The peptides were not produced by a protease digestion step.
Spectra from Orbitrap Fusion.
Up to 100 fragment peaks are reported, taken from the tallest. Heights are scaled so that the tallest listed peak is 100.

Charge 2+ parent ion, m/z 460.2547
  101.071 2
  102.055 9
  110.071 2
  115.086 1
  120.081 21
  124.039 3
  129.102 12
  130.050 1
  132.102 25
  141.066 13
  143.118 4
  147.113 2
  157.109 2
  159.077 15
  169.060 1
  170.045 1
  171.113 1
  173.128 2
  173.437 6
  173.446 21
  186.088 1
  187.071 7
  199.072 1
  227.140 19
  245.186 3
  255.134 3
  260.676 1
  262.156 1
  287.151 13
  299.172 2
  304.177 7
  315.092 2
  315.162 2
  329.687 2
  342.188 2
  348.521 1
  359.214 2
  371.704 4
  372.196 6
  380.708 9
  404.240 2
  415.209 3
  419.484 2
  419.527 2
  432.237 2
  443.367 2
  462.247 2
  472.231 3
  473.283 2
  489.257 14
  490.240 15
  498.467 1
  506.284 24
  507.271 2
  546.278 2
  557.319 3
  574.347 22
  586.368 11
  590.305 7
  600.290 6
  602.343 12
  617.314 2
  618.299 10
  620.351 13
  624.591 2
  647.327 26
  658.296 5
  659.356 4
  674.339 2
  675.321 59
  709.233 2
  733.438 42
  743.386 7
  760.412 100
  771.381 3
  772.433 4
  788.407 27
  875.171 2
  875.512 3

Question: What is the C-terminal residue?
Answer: Leucine or isoleucine, symbol L/I.

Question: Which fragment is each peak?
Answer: 132.102 y1 +I | 245.186 y2 +L | 586.368 y5 +RQG | 733.438 y6 +F | 187.071 b2 +GE | 490.240 b4 +FR | 618.299 b5 +Q | 675.321 b6 +G | 788.407 b7 +L | 169.060 b2-H2O | 472.231 b4-H2O | 600.290 b5-H2O | 658.296 b6-NH3 | 771.381 b7-NH3 | 159.077 a2 | 462.247 a4 | 590.305 a5 | 647.327 a6 | 760.412 a7 | 299.172 int(QGL) | 342.188 int(RQG) | 432.237 int(FRQ) | 489.257 int(FRQG) | 101.071 imm. Q | 102.055 imm. E | 120.081 imm. F

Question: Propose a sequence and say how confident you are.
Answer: GEFRQGLI (firm, 99%)

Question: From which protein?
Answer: E3 ubiquitin-protein ligase ZNF598 (ZNF598, Q86UK7), residues 783 to 790.

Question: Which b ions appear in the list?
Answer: b2, b4, b5, b6 and b7.